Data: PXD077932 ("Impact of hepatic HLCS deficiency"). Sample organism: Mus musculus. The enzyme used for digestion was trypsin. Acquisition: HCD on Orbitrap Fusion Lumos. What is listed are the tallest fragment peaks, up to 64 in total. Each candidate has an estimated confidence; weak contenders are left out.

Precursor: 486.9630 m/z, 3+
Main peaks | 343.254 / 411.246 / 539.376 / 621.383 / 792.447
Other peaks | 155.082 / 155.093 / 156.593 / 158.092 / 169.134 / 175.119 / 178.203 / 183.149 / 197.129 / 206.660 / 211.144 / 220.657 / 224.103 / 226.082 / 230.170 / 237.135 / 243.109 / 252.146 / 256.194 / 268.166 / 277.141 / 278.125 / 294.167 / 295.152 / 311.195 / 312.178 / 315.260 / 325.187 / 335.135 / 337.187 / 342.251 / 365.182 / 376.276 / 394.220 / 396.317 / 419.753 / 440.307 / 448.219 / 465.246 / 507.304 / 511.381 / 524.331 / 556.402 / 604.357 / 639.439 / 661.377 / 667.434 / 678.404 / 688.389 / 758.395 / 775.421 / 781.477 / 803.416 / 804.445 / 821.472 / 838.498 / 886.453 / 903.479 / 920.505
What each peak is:
343.254  b(1)
539.376  b(3)
621.383  y(5)
411.246  y(3)
792.447  y(7)
175.119  y(1)
678.404  y(6)
511.381  a(3)
667.434  b(4)
524.331  y(4)
440.307  b(2)
230.170  tag ion
312.178  y(2)
315.260  a(1)
903.479  y(8)-NH3
775.421  y(7)-NH3
295.152  y(2)-NH3
183.149  internal PI-CO
394.220  y(3)-NH3
838.498  b(6)
639.439  a(4)
311.195  y(5) 2+
920.505  y(8)
237.135  internal VH
821.472  b(6)-NH3
604.357  y(5)-NH3
781.477  b(5)
155.082  internal GP
211.144  internal PI
169.134  internal PV-CO
661.377  y(6)-NH3
158.092  y(1)-NH3
325.187  internal PVQ
294.167  y(2)-H2O
268.166  internal GPI
243.109  internal QN
197.129  internal PV
507.304  y(4)-NH3
156.593  y(2) 2+
Peptide call: [TMT6plex]-LPVQNGPIVHR
Estimated confidence: confident, 99%
Monoisotopic mass: 1457.8670 Da | Mass error: +0.1 ppm | Backbone bonds with an ion: 10 of 10 | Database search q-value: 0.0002 | Protein: Synaptojanin-2-binding protein (Synj2bp, Q9D6K5) | Position in protein: 100-110 | Taxon: Mus musculus | Measured neutral mass: 1457.867 Da